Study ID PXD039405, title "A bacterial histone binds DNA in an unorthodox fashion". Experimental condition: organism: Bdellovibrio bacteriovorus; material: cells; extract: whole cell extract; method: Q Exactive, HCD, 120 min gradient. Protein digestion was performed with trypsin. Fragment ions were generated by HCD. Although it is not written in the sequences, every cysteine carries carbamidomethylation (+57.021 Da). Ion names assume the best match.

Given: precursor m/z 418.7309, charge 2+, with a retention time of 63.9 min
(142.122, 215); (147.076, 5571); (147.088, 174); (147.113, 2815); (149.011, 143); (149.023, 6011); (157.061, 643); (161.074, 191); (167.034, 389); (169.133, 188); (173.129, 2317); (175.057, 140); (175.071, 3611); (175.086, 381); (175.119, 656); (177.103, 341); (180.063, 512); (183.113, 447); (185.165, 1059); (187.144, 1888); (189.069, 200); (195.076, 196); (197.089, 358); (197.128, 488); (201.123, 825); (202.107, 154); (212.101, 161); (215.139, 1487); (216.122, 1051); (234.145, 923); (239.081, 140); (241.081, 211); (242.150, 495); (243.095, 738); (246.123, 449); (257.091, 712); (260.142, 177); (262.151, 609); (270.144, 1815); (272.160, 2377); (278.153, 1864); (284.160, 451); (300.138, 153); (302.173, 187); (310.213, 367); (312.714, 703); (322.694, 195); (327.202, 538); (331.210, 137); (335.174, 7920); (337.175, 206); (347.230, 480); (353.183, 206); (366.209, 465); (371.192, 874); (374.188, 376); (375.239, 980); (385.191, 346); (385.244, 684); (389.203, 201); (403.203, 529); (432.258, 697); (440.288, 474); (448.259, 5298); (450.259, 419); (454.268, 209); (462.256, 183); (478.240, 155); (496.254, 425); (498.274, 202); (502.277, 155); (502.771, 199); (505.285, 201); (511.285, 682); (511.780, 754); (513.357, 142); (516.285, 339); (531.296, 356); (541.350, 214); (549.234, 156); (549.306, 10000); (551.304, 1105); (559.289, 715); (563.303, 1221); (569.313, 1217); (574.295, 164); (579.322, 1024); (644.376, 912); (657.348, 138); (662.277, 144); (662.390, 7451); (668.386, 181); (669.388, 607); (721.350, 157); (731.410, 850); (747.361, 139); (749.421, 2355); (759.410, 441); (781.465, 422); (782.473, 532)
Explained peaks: 147.113: y1 +K, 278.153: y2 +M, 335.174: y3 +G, 448.259: y4 +I, 549.306: y5 +T, 662.390: y6 +L, 749.421: y7 +S, 175.071: b2 +SS, 389.203: b4 +LT, 260.142: y2-H2O, 216.122: y4-NH3^2, 531.296: y5-H2O, 644.376: y6-H2O, 322.694: y6-H2O^2, 731.410: y7-H2O, 366.209: y7-H2O^2, 157.061: b2-H2O, 270.144: b3-H2O, 371.192: b4-H2O, 147.076: a2, 161.074: internal GM-CO, 173.129: internal SL-CO, 183.113: internal SL-H2O, 187.144: internal LT-CO, 189.069: internal GM, 197.128: internal LT-H2O, 201.123: internal SL, 215.139: internal LT, 272.160: internal TIG, 284.160: internal SLT-H2O, 302.173: internal SLT, 385.244: internal LTIG, 403.203: internal TIGM
Best hit: SSLTIGMK, secure
Chemical formula: C35H65N9O12S
Precursor error: -0.1 ppm
Matched intensity: 66%
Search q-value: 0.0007
Protein: Large ribosomal subunit protein uL6 (rplF, Q6MJ27)
Location: 32-39
Residues whose order the peaks leave open: none